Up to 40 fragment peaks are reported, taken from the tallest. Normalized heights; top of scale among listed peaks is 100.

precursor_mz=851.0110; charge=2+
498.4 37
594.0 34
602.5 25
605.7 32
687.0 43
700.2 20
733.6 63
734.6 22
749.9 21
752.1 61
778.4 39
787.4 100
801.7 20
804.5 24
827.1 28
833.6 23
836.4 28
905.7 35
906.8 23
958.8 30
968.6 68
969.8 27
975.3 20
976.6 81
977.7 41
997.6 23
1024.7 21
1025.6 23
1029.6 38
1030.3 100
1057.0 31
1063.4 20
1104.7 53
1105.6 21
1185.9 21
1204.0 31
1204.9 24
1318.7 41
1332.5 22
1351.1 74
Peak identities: 733.6 is y(6), 905.7 is y(8), 976.6 is y(9), 1104.7 is y(10), 1204.0 is y(11), 602.5 is y(11) 2+, 1318.7 is y(12), 752.1 is y(14) 2+, 801.7 is y(15) 2+, 498.4 is b(5), 968.6 is b(10), 1351.1 is b(13), 958.8 is y(9)-H2O, 1185.9 is y(11)-H2O, 734.6 is y(6) 13C, 906.8 is y(8) 13C, 969.8 is b(10) 13C, 977.7 is y(9) 13C, 1105.6 is y(10) 13C, 1204.9 is y(11) 13C
Possible peptides: {"VVALDVKAGDRILFGK": "99%"}
Modifications: none | Chemical formula: C78H133N21O21 | Theoretical neutral mass: 1699.9985 Da | Measured neutral mass: 1700.007 Da

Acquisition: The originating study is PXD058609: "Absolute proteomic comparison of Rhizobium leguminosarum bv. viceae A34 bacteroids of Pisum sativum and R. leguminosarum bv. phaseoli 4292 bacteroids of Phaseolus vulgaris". Sample conditions: material: root nodule bacteroids. The proteins underwent trypsin digestion. Acquisition details: instrument LTQ Orbitrap, fragmentation CID. Fragment tolerance: 0.5 m/z.